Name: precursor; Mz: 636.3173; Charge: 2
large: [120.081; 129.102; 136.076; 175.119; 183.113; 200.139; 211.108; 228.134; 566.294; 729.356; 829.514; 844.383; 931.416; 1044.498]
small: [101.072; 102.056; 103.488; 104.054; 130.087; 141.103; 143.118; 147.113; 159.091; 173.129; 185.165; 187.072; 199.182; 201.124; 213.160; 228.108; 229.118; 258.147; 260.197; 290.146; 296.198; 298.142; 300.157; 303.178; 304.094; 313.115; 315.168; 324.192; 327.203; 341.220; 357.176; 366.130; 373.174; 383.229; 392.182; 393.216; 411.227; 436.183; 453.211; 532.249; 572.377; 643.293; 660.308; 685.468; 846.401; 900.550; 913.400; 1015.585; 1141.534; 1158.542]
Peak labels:
175.119: y1 +R
290.146: y2 +D
453.211: y3 +Y
566.294: y4 +L
729.356: y5 +Y
844.383: y6 +N[Deamidated]
931.416: y7 +S
1044.498: y8 +L
1158.542: y9 +N
228.134: b2 +LN
341.220: b3 +L
436.183: y3-NH3
913.400: y7-H2O
211.108: b2-NH3
324.192: b3-NH3
411.227: b4-NH3
200.139: a2
173.129: internal-LS-CO
183.113: internal-LS-H2O
201.124: internal-LS
315.168: internal-NLS
366.130: internal-SN[Deamidated]Y
392.182: internal-N[Deamidated]YL
136.076: immonium Y
Top candidate: LNLSN[Deamidated]YLYDR (confidence 99%)
Elemental formula: C57H86N14O19
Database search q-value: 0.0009
Observed mass: 1270.620 Da

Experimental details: Organism of origin: Maribacter sp. MAR_2009_72. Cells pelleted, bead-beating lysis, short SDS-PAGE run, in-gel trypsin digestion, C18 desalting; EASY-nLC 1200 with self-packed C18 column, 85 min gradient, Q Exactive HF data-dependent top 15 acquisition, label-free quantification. The digest was prepared with trypsin. The mass spectrometer used was Q Exactive HF, with HCD as the fragmentation method.